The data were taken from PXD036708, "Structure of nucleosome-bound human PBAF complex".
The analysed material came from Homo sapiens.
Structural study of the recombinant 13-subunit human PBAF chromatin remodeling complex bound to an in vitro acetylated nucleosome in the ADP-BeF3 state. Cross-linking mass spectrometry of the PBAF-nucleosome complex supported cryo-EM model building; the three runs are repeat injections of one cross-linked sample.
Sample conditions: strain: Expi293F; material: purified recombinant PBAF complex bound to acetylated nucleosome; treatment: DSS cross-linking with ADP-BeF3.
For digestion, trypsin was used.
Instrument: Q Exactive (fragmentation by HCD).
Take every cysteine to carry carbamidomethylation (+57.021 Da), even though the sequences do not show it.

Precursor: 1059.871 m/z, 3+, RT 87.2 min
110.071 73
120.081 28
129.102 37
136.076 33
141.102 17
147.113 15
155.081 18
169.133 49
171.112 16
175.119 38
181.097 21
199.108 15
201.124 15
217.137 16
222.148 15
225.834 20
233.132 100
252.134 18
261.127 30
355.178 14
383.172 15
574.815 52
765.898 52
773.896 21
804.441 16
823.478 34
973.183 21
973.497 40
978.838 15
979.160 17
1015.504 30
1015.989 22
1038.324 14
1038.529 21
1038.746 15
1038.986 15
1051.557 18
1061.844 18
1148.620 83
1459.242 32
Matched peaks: y1 at 175.119; y8 at 823.478; y11 at 1148.620; y11++ at 574.815; y15++ at 765.898; y30++ at 1459.242; b2 at 261.127; a2 at 233.132; internal-GP at 155.081; internal-VA at 171.112; internal-PT-H2O at 181.097; internal-PT at 199.108; internal-TV at 201.124; internal-PPG at 252.134; internal-PPGM at 383.172; Imm-H at 110.071
Suggested sequence: M(ox)IPTVAANIHPSGSGPTPPGMPPMPGNILGPR, probability 60%; something else, probability 40%
Measured neutral mass: 3176.591 Da